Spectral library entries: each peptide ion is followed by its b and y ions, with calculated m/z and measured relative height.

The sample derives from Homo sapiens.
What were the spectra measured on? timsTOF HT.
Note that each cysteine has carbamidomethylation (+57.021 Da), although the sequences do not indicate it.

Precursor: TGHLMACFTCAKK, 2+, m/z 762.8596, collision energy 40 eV
  409.219;65 b4
  607.323;100 y5
  754.392;74 y6
  771.328;88 b7
  914.422;41 y7
  918.396;51 b8
  1116.500;44 y9
  1229.584;35 y10

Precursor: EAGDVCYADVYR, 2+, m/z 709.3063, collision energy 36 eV
  338.182;23 y2
  373.135;29 b4
  437.251;96 y3
  472.204;38 b5
  552.278;21 y4
  623.315;56 y5
  786.378;100 y6
  866.335;32 b8
  946.409;67 y7
  981.362;23 b9
  1045.477;53 y8
  1160.504;68 y9
  1217.526;23 y10
  1243.494;33 b11

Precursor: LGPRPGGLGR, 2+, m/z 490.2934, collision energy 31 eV
  232.140;100 y2
  424.267;30 b4
  556.320;68 y6
  635.362;30 b7
  748.446;19 b8
  805.468;35 b9

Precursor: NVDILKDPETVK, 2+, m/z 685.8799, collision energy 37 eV
  214.119;73 b2
  246.181;39 y2
  329.146;54 b3
  347.229;100 y3
  442.230;21 b4
  555.314;33 b5
  573.324;41 y5
  683.409;33 b6
  688.351;16 y6
  798.436;19 b7
  816.446;50 y7
  929.530;20 y8
  1042.614;69 y9
  1157.641;14 y10